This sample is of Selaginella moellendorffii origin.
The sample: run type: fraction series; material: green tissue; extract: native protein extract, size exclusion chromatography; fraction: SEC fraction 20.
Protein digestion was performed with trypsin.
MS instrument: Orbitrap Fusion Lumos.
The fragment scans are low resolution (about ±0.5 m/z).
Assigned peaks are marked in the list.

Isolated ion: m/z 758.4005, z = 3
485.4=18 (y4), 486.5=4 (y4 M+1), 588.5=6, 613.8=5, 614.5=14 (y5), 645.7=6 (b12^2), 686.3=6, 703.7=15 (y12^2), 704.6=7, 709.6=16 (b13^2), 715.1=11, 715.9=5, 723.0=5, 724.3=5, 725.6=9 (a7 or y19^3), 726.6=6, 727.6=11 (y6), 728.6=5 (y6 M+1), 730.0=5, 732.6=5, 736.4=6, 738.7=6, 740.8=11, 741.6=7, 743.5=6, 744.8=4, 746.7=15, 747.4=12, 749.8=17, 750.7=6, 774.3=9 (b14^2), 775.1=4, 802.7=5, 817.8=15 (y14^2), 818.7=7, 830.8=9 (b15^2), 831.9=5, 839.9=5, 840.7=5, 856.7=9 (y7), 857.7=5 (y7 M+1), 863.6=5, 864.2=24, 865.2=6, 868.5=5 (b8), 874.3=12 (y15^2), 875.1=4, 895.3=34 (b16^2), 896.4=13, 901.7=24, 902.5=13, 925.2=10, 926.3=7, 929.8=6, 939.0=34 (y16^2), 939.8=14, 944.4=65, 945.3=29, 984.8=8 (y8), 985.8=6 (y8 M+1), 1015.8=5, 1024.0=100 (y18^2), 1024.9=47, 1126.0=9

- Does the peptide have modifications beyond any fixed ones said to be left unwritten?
  Nope.

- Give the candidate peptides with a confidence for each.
  1. VQGIELLDGHQVQELEPNVR	secure